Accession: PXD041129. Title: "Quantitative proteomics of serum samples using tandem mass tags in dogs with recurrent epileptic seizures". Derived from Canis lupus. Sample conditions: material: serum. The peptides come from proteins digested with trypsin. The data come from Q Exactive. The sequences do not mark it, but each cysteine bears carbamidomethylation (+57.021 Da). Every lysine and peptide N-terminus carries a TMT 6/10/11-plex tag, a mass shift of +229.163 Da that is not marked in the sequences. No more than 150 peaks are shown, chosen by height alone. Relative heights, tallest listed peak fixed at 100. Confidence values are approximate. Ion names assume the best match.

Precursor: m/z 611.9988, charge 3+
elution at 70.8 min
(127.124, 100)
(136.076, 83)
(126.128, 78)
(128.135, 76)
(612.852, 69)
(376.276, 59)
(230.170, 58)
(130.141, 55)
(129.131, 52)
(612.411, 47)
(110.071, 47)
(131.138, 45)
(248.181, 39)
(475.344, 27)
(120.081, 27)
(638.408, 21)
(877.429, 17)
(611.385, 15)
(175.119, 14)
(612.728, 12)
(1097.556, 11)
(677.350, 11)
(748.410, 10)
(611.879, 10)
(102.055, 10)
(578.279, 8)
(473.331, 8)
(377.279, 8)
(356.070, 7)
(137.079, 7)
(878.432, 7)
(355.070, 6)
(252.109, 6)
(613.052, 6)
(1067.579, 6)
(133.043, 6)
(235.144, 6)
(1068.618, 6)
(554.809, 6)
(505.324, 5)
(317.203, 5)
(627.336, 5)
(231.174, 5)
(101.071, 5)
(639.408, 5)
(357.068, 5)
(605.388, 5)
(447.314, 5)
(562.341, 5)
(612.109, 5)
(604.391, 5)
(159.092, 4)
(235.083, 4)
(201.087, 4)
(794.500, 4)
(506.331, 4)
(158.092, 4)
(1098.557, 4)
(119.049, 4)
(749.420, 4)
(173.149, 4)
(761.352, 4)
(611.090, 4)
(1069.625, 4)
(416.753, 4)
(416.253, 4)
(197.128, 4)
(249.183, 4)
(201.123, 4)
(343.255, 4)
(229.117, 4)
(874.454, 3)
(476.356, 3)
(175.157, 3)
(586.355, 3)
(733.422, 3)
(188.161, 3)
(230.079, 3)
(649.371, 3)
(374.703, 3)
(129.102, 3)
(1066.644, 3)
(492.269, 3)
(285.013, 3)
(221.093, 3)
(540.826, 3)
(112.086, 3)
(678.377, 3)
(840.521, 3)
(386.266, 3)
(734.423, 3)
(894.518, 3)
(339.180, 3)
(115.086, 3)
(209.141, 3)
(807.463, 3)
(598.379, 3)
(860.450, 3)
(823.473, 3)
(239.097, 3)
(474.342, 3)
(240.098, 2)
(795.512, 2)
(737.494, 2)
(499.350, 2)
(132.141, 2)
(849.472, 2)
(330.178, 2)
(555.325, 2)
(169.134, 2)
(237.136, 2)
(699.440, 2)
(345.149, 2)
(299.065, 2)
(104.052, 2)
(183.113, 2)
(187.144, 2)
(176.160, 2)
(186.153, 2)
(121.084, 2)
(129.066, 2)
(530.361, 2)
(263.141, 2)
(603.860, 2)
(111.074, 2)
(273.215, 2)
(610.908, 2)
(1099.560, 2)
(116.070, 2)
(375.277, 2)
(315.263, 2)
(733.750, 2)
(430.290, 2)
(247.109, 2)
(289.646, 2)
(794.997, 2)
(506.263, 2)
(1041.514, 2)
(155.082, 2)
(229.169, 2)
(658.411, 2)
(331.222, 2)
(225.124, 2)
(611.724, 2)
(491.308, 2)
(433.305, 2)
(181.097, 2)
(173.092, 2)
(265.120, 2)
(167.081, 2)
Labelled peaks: 376.28 [y1], 475.34 [y2], 638.41 [y3], 794.50 [y5], 317.20 [b1], 578.28 [b3], 677.35 [b4], 877.43 [b6], 102.06 [imm(E)], 133.04 [imm(C(cam))], 136.08 [imm(Y)], 230.17 [cleaved tag], 126.13 [reporter ion], 127.12 [reporter ion], 128.14 [reporter ion], 129.13 [reporter ion], 130.14 [reporter ion], 131.14 [reporter ion], 132.14 [reporter ion isotope], 137.08 [imm(Y) isotope], 231.17 [cleaved tag isotope], 377.28 [y1 isotope], 639.41 [y3 isotope], 878.43 [b6 isotope]
Shortlist: {"SCTVAEYGVYVK": "very strong"}
Molecular formula: C77[13C]8H134N16[15N]2O24S
Precursor error: -0.1 ppm
Explained intensity: 53%
Backbone bonds with an ion: 8 of 11
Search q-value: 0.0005
Order taken from the database: C2-T3, A5-E6, G8-V9